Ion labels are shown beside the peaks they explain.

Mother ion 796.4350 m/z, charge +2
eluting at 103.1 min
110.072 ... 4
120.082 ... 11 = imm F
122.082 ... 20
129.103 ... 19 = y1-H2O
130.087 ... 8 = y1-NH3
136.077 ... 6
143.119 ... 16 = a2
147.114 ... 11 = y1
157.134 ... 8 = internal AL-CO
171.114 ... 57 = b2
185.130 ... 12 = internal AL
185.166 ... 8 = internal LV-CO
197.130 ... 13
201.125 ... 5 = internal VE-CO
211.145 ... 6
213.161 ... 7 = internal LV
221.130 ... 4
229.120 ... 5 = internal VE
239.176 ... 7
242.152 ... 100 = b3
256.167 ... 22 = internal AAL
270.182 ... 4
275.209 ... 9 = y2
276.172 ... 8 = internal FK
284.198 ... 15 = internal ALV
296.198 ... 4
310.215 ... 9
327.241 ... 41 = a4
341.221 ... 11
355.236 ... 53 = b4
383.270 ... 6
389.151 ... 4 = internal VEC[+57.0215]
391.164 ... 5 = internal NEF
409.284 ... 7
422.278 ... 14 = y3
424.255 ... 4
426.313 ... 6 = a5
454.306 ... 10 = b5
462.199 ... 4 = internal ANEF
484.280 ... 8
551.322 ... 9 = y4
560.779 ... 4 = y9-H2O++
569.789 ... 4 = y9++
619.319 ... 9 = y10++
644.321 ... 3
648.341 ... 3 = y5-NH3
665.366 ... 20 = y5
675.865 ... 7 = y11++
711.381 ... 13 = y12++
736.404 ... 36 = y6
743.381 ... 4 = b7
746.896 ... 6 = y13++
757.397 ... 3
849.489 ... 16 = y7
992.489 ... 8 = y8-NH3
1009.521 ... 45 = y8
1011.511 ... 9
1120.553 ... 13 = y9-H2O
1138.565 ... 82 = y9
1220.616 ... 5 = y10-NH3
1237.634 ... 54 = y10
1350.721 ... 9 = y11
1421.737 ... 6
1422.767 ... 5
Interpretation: VAALVEC[+57.0215]IANEFKK - confident
Formula: C71H118N18O21S | Calculated mass: 1590.8440 Da | Precursor error: +7.2 ppm | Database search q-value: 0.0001 | Protein: Putative conserved plasma membrane protein (A0A4D5RN48) | Organism: Ixodes scapularis | Observed mass: 1590.855 Da | Order not fixed by the main ion series: none

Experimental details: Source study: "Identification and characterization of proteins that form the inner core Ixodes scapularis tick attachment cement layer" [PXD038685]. The study's record names Ixodes scapularis and Oryctolagus cuniculus. Digest: trypsin. Data acquired on Q Exactive HF.